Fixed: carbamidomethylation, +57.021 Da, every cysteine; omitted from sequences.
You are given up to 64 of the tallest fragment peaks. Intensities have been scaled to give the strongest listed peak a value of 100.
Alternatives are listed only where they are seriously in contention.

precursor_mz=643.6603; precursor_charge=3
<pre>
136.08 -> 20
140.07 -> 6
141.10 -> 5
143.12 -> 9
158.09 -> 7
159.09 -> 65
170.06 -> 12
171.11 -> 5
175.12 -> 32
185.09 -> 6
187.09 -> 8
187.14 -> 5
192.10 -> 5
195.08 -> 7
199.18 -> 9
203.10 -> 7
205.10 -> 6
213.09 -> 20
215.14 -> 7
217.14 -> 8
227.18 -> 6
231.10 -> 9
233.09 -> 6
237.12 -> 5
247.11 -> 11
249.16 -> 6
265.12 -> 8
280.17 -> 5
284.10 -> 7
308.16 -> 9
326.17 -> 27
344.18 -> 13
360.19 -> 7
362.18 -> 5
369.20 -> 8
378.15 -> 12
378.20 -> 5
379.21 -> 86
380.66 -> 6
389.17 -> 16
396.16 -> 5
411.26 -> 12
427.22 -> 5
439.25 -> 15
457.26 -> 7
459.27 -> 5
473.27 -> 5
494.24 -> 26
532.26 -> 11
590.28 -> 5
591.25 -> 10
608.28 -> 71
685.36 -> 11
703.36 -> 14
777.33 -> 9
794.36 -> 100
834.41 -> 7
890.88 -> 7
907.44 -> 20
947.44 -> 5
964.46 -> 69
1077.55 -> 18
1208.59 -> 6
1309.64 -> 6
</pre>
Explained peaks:
y1 +R 175.12
y3 +GF 379.21
y4 +D 494.24
y5 +N 608.28
y6 +W 794.36
y7 +L 907.44
y8 +G 964.46
y9 +L 1077.55
y10 +M 1208.59
y11 +T 1309.64
b2 +ET 231.10
b3 +L 344.18
b4 +I 457.26
y1-NH3 158.09
y3-NH3 362.18
y5-NH3 591.25
y6-NH3 777.33
y6-NH3++ 389.17
y8-NH3 947.44
b2-H2O 213.09
b3-H2O 326.17
b4-H2O 439.25
b6-H2O 703.36
b7-H2O 834.41
a2 203.10
int. LG-CO 143.12
int. LG 171.11
int. TL-CO 187.14
int. LI-CO 199.18
int. TM-CO 205.10
int. TL 215.14
int. LI 227.18
int. TM 233.09
int. YT-CO 237.12
int. YT-H2O 247.11
int. YT 265.12
int. IYT-H2O 360.19
int. YTM-H2O 378.15
int. IYT 378.20
int. YTM 396.16
imm(Y) 136.08
imm(W) 159.09
ID: ETLIYTMLGLWNDGFR
Reliability: almost certain, 99%
Could also be: none in contention
Monoisotopic mass: 1927.9502 Da
Precursor error: +4.6 ppm
Protein match: Putative creatinine amidohydrolase (Cst_c10320, L7VIX2)
Location: 151-166
Precursor neutral mass: 1927.959 Da

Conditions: The sample: organism: SEM1b microbial consortium (Ruminiclostridium thermocellum, Coprothermobacter proteolyticus, Methanothermobacter thermautotrophicus and others); material: cells from culture; medium: spruce cellulose medium; time: 18 h. Peptides were generated by digestion with trypsin. Data were collected with HCD fragmentation on Q Exactive.